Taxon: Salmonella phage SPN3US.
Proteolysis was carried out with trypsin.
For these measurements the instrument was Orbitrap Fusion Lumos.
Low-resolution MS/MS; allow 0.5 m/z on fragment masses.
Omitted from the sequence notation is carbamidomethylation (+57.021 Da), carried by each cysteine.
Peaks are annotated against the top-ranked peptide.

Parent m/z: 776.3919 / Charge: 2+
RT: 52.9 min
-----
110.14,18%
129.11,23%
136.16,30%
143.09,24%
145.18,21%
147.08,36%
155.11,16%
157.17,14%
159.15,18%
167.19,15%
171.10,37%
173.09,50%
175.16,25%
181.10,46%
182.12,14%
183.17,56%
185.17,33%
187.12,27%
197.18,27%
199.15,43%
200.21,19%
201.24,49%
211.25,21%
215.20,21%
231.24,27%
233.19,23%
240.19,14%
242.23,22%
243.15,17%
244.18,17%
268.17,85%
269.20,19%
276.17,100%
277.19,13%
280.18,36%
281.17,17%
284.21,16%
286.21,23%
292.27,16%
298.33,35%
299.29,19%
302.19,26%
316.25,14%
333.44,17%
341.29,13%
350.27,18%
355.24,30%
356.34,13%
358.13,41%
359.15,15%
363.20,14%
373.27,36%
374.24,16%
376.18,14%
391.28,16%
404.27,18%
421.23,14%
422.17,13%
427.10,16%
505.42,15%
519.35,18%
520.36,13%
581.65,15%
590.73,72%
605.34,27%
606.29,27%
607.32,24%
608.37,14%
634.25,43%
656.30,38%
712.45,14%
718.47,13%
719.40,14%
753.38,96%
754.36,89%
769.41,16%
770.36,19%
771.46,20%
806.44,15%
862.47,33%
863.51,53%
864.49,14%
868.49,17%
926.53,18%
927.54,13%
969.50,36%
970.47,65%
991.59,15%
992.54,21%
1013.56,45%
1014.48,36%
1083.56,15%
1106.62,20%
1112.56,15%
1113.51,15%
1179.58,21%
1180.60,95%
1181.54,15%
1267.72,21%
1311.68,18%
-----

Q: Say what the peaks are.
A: y1 = 147.08, y3 = 404.27, y4 = 519.35, y5 = 656.30, y6 = 753.38, y8 = 969.50, y10 = 1179.58, b2 = 173.09, b3 = 286.21, b4 = 373.27, y1-H2O = 129.11, b2-H2O = 155.11, b3-H2O = 268.17, b4-H2O = 355.24, a2 = 145.18, a8 = 771.46, a9 = 868.49, imm(H) = 110.14, imm(W) = 159.15

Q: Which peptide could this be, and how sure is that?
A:
#1 ATISPISEPHDAWK, probability 0.99